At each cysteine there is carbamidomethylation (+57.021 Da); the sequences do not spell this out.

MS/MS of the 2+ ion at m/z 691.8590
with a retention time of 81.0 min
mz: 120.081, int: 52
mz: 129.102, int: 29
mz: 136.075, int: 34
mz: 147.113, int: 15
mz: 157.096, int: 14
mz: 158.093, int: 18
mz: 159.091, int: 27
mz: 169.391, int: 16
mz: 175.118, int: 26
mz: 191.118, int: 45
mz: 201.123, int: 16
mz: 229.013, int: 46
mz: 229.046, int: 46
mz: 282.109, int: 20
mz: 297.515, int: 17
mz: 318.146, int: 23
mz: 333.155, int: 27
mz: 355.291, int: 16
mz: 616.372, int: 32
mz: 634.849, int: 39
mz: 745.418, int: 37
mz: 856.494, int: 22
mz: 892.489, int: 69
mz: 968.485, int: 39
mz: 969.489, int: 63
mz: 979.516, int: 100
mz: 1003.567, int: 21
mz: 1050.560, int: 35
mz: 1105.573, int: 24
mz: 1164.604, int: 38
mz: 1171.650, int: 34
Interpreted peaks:
- y_1 +R, 175.118
- y_5, 616.372
- y_6 +E, 745.418
- y_7 +F, 892.489
- y_8 +S, 979.516
- y_9 +A, 1050.560
- y_10 +N, 1164.604
- b_3 +AFN, 333.155
- y_1-NH3, 158.093
- a_2, 191.118
- int LS, 201.123
- F immonium, 120.081
Rank 1: AFNASFELSQLR (0.99)
Modified residues: none; Theoretical neutral mass: 1381.6990 Da; Mass error: +3.2 ppm; Matched intensity: 48%; Bond coverage: 7 of 11; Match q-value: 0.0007; Source protein: Bridge-like lipid transfer protein family member 3B (BLTP3B, A0JNW5); Protein's organism: Homo sapiens; Neutral mass: 1381.703 Da; Order not fixed by the main ion series: A1-F2, L8-L11

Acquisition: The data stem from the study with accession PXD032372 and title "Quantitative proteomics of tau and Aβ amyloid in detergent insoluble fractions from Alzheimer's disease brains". Species sampled: Homo sapiens. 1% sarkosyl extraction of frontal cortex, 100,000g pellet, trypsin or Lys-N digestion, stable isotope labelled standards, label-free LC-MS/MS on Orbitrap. The sample: material: frontal cortex; clinical group: Alzheimer's disease. The protease here was trypsin. The measurements used Orbitrap Eclipse as the mass spectrometer and HCD for fragmentation.